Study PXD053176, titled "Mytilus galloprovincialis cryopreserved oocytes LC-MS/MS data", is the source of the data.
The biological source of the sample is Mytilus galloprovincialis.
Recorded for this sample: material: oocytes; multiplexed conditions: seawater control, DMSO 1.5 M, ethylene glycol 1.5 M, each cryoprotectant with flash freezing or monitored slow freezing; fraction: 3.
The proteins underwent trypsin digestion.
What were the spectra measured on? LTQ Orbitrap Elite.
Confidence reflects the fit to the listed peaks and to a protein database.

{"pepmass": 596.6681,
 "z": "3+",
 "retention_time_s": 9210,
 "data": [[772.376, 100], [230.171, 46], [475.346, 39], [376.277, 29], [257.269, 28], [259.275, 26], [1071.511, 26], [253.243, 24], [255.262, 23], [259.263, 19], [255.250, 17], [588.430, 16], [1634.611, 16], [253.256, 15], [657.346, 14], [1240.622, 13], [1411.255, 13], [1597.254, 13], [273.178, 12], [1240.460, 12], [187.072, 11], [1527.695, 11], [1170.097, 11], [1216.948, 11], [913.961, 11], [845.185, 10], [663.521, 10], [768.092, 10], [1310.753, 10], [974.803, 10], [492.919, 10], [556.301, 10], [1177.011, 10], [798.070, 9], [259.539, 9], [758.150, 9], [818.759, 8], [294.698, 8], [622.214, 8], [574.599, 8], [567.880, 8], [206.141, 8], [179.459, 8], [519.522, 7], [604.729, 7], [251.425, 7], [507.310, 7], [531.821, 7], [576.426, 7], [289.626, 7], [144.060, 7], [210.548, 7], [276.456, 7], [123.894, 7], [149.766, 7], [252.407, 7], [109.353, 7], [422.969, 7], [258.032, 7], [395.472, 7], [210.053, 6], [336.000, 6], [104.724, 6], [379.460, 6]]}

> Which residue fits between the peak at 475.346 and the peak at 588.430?
The interval measures 113.084 and matches leucine or isoleucine (L/I), residue mass 113.084.

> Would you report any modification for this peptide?
The answer is yes: a TMT 6/10/11-plex tag on the N-terminus and a TMT 6/10/11-plex tag on K11.

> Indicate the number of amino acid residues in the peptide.
The peptide is 11 residues long.

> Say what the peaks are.
* 376.277 = y1
* 475.346 = y2
* 588.430 = y3
* 556.301 = b2
* 657.346 = b3
* 772.376 = b4
* 230.171 = whole tag

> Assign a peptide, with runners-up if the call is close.
(tmt)-YYTDLADELVK(tmt), near certain